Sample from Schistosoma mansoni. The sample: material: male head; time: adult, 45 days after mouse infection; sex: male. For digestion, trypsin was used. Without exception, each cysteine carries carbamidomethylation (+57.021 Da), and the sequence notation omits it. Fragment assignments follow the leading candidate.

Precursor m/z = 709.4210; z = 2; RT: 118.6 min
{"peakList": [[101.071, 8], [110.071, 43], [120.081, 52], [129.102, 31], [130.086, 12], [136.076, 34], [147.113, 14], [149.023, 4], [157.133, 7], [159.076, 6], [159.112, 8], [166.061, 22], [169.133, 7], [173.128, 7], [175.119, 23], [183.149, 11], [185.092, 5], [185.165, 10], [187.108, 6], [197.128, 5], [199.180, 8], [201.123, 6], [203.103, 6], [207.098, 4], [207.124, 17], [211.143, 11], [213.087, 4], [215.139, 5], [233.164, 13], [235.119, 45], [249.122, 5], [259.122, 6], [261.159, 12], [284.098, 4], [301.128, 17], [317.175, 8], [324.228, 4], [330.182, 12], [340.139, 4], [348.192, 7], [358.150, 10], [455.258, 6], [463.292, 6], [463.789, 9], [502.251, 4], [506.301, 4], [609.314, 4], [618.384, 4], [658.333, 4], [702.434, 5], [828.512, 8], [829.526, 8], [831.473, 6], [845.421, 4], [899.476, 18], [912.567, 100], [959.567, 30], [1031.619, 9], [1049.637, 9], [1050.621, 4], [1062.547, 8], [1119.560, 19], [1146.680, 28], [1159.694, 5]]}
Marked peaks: immonium H 110.071, b2 159.076, y1 175.119, int(PLI) 324.228, y6 702.434, y8 912.567, y9 1049.637, y10 1146.680
Peptide call: SAIPHPLIMGIIR
Confidence: 99%
Mods: none | Chemical formula: C65H112N18O15S | Monoisotopic mass: 1416.8275 Da | Intensity explained: 26% | Backbone bonds with an ion: 6 of 12 | Protein match: COP9 signalosome complex subunit 2 (G4V8G0) | Observed mass: 1416.827 Da | Residues whose order the peaks leave open: S1-A2, P6-L7, I8-I12
Probably co-isolated: YHGYPYGLFFR, charge 2, m/z 710.35; its peaks: b2 301.128, b3 358.150, y7 899.476, y8 1062.547, y9 1119.560